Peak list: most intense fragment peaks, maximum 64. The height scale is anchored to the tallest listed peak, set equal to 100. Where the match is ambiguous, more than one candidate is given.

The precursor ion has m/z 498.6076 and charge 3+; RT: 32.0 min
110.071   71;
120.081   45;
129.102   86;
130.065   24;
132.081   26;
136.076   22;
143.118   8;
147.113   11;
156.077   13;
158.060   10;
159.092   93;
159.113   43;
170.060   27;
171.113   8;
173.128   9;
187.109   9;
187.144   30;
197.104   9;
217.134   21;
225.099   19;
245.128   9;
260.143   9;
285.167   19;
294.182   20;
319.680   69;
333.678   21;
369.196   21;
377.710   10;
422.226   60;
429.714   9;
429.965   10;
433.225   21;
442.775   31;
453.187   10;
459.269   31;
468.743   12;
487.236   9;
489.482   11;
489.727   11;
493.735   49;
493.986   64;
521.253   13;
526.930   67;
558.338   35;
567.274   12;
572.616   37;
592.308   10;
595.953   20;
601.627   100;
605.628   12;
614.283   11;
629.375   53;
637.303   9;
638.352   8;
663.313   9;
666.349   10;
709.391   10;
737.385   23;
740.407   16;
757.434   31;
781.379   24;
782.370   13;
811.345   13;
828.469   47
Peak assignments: Imm-H at 110.071, b4+ at 422.226, y6+ at 629.375, y8+ at 828.469, Imm-F at 120.081, y5+ at 558.338, y4+ at 459.269, y7+ at 757.434, b7+ at 737.385, b6++ at 333.678, b7++ at 369.196, b8++ at 433.225, b3+ at 285.167, y7-NH3+ at 740.407, b9++ at 468.743, b6+ at 666.349, a7+ at 709.391, b5++ at 260.143, a6+ at 638.352
Candidates:
1. GARHPFAQAVGRNI (0.99)
Formula: C65H104N24O17
Mass error: -0.1 ppm
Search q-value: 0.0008
Precursor neutral mass: 1492.801 Da
Stretches of unproven order: G1-R3, G11-I14

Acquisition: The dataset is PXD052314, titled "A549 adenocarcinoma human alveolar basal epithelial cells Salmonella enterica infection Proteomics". Organisms in this study: Escherichia coli and Homo sapiens. The sample: strain: A549; material: cells. The peptides under study were measured in the absence of a protease digestion step. MS2 spectra: HCD, acquired on Orbitrap Exploris 480.